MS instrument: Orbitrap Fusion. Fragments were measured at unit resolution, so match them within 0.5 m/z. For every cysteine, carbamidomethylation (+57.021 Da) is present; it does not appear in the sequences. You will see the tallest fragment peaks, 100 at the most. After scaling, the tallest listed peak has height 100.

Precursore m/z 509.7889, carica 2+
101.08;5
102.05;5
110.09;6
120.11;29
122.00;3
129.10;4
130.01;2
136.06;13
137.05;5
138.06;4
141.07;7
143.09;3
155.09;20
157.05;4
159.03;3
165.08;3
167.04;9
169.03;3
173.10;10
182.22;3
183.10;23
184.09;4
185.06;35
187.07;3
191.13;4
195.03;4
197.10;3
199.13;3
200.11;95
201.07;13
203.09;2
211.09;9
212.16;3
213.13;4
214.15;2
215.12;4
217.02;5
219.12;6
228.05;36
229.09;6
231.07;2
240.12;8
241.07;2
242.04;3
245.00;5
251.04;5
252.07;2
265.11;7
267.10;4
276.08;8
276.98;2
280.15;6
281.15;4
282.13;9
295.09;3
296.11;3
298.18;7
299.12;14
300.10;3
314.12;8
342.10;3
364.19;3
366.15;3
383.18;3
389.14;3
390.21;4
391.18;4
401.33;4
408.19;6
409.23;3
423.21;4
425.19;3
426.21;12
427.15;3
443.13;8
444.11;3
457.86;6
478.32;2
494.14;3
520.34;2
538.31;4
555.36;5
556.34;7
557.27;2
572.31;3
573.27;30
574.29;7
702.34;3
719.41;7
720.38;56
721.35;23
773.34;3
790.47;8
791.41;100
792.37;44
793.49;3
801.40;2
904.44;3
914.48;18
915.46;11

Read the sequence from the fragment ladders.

Precursor m/z 509.7889 at 2+ works out to 1017.563 Da neutral mass.

The y series is read from the C-terminus and starts from water plus a proton (19.018):
y? 185.06: +166.04 = an open gap
y? 298.18: +113.12 = L/I
y? 426.21: +128.03 = K/Q
y? 573.27: +147.06 = F
y? 720.38: +147.11 = F
y? 791.41: +71.03 = A
y? 904.44: +113.03 = L/I
Going from the last y ion to the whole peptide (MH+): 114.13 = N

b series, N-terminal residue first, counted from a proton (1.007):
b2 228.05: +227.04 = a gap, perhaps A + R, or K/Q + V, or L/I + N
b3 299.12: +71.07 = A
b? 721.35: +422.23 = an open gap
What is left from the last b ion to MH+ less water: 279.21 = an open gap

What the steps support is NLAFF(K/Q)L[166.04]; they leave the rest open. I and L are not distinguished.

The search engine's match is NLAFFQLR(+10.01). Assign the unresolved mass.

166.04 = R(+10.01) (calculated 166.109)
Total: 1017.564 Da calculated, 1017.563 Da from the precursor.

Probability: 0.99
Assignments:
791.41,y6+
200.11,a2+
720.38,y5+
792.37,y6+ isotope
228.05,b2+
185.06,y1+
573.27,y4+
120.11,immonium F
721.35,b6+
299.12,b3+
426.21,y3+
167.04,y1-H2O+
282.13,b3-NH3+
211.09,b2-NH3+
298.18,y2+
574.29,y4+ isotope
408.19,y3-H2O+
280.15,y2-H2O+
427.15,y3+ isotope
904.44,y7+